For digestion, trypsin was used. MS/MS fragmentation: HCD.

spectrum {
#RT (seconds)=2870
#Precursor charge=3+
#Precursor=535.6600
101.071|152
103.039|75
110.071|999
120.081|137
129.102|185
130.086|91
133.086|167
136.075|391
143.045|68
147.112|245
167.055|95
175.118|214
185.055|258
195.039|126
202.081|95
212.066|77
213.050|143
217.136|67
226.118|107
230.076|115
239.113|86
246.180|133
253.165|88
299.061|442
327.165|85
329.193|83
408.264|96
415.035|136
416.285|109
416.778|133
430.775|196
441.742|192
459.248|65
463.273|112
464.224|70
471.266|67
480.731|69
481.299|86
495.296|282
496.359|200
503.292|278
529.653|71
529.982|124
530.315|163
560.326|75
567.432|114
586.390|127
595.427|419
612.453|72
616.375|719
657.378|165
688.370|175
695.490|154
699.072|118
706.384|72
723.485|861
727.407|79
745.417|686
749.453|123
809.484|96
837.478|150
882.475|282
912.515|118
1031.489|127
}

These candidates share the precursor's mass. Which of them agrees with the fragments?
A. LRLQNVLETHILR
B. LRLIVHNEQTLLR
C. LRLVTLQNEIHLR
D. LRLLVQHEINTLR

D, namely LRLLVQHEINTLR.

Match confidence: good, 90%
Peak identities:
101.07	immonium Q
110.07	immonium H
175.12	y1
253.17	b2-NH3
430.78	b7 2+
441.74	y7 2+
495.30	b8 2+
496.36	b4
503.29	y4
529.65	p-H2O 3+
529.98	p-NH3 3+
530.32	p-NH3 3+ 13C
567.43	a5
595.43	b5
616.38	y5
695.49	a6
723.49	b6
727.41	y6-H2O
745.42	y6
882.48	y7